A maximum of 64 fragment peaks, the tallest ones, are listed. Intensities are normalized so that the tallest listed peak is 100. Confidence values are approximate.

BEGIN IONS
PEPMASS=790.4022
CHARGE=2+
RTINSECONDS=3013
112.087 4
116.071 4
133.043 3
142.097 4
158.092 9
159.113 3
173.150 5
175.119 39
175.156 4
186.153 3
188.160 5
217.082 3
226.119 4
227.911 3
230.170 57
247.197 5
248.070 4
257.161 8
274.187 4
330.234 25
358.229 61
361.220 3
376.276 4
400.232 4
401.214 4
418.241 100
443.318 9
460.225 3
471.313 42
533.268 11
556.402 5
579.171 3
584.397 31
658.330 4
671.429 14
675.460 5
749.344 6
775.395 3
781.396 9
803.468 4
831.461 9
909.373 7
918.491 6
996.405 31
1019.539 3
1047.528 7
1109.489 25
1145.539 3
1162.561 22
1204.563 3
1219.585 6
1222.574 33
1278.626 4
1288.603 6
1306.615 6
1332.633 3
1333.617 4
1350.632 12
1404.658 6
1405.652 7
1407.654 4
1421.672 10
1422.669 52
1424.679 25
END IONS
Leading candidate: (tmt)-QLISC(cam)SEDGSVR
Estimated confidence: high
PTMs: a TMT 6/10/11-plex tag on the N-terminus and carbamidomethylation on C5
Share of listed intensity explained: 77%
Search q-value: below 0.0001
From protein: WD repeat-containing protein 41 (WDR41, Q9HAD4)
Position in protein: 336-347
Species: Homo sapiens
Measured neutral mass: 1578.790 Da
Peak identities:
112.087 imm. R-NH3
133.043 imm. C(cam)
158.092 y1-NH3
175.119 y1
217.082 int(SE)
230.170 whole tag
248.070 int(SC(cam))
257.161 y2-NH3
274.187 y2
330.234 a1
358.229 b1
361.220 y3
400.232 y4-H2O
401.214 y4-NH3
418.241 y4
443.318 a2
471.313 b2
533.268 y5
556.402 a3
584.397 b3
671.429 b4
749.344 y7
781.396 precursor-H2O^2
803.468 a5
831.461 b5
909.373 y8
918.491 b6
996.405 y9
1019.539 a7
1047.528 b7
1109.489 y10
1145.539 b8-NH3
1162.561 b8
1204.563 y11-H2O
1219.585 b9
1222.574 y11
1278.626 a10
1288.603 b10-H2O
1306.615 b10

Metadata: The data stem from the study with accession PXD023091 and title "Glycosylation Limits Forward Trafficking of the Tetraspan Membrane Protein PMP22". The material is from Homo sapiens. The study asks how N-glycosylation and ER quality control factors limit plasma membrane trafficking of PMP22 and its Charcot-Marie-Tooth disease variants. Myc-tagged wild type, glycosylation-deficient N41Q and unstable L16P PMP22 were expressed in HEK293 cells and co-immunoprecipitated with anti-myc beads; interacting proteins were quantified by TMT 6-plex against mock (untagged) controls. Recorded for this sample: strain: HEK293; material: cell lysate; treatment: anti-myc co-immunoprecipitation (PMP22 bait); extract: anti-myc immunoprecipitate; method: TMT 6-plex, MudPIT LC-MS/MS. The protease used was trypsin. The spectra were recorded with HCD fragmentation.